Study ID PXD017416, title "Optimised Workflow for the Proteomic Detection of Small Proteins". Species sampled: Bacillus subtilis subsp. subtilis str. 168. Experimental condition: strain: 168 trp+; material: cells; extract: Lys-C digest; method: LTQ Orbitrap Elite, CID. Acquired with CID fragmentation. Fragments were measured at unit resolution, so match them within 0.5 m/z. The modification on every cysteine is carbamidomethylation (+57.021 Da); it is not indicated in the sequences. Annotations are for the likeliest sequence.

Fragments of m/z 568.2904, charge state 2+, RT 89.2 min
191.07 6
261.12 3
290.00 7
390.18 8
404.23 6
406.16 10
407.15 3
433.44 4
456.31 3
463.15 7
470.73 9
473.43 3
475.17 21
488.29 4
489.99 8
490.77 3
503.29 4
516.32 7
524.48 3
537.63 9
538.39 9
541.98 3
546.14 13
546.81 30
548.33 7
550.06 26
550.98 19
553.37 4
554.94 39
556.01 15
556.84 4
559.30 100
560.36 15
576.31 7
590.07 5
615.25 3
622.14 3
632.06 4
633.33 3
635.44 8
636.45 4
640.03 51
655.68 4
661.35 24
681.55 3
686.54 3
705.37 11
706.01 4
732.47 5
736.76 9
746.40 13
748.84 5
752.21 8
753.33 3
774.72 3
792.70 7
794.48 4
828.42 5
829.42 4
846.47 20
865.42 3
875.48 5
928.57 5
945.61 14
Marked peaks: 261.12: y2 +NK, 390.18: y3 +E, 503.29: y4 +L, 560.36: y5 +G, 661.35: y6 +T, 732.47: y7 +A, 846.47: y8 +N, 945.61: y9 +V, 191.07: b1 +(carb)-F, 404.23: b3 +VN, 475.17: b4 +A, 576.31: b5 +T, 633.33: b6 +G, 746.40: b7 +L, 875.48: b8 +E, 828.42: y8-H2O, 928.57: y9-NH3, 615.25: b6-H2O, 548.33: a5, 559.30: precursor-H2O^2
Top candidate: (carb)-FVNATGLENK
Confidence: good, 90%
Competing matches: none in contention
PTMs: carbamylation on the N-terminus
Molecular formula: C49H78N14O17
Theoretical neutral mass: 1134.5669 Da
Precursor error: -0.6 ppm
Cleavages seen: 8 of 9
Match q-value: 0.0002
Protein match: D-alanyl-D-alanine carboxypeptidase DacA (dacA, P08750)
Location: 168-177
Protein's organism: Bacillus subtilis
Precursor neutral mass: 1134.566 Da
Order not shown by the fragments: N9-K10